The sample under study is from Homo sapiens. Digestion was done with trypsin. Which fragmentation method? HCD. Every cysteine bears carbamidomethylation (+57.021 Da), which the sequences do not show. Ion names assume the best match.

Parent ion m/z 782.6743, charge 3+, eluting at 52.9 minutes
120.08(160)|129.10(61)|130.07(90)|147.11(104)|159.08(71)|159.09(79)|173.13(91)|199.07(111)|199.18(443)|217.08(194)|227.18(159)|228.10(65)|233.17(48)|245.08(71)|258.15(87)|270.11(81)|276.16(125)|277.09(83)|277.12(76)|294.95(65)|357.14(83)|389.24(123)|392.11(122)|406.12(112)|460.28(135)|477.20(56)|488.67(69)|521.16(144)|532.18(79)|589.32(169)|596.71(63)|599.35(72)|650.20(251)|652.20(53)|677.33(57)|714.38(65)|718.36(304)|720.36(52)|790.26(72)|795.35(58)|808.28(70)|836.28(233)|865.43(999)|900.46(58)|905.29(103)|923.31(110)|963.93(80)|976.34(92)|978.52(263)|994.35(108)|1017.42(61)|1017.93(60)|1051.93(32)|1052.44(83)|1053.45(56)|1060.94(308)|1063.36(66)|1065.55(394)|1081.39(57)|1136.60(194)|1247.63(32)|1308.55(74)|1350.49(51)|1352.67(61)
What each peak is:
y1 +K: 147.11
y2 +E: 276.16
y3 +L: 389.24
y4 +A: 460.28
y5 +E: 589.32
y6 +E: 718.36
y7 +F: 865.43
y8 +L: 978.52
y9 +S: 1065.55
y10 +A: 1136.60
y12 +SE: 1352.67
b2 +DE: 245.08
b3 +M[Oxidation]: 392.11
b4 +E: 521.16
b5 +E: 650.20
b6 +W: 836.28
b7 +S: 923.31
b8 +A: 994.35
b9 +S: 1081.39
y1-H2O: 129.10
y2-H2O: 258.15
y2-NH3++: 130.07
y11-H2O: 1247.63
b7-H2O: 905.29
b8-H2O: 976.34
b9-H2O: 1063.36
b12-H2O: 1350.49
a2: 217.08
a6: 808.28
internal SA: 159.08
internal EM[Oxidation]: 277.09
internal FE: 277.12
internal FEEA: 477.20
imm(F): 120.08
imm(W): 159.09
Possible peptides:
1. DEM[Oxidation]EEWSASEASLFEEALEK - 0.99
Modifications: oxidation on M3; Formula: C100H148N22O41S; Precursor mass error: +5.0 ppm; Explained intensity: 66%; From protein: Metastasis-associated protein MTA3 (MTA3, Q9BTC8); Position in protein: 266-285; Taxon: Homo sapiens; Precursor neutral mass: 2345.001 Da; Stretches of unproven order: D1-E2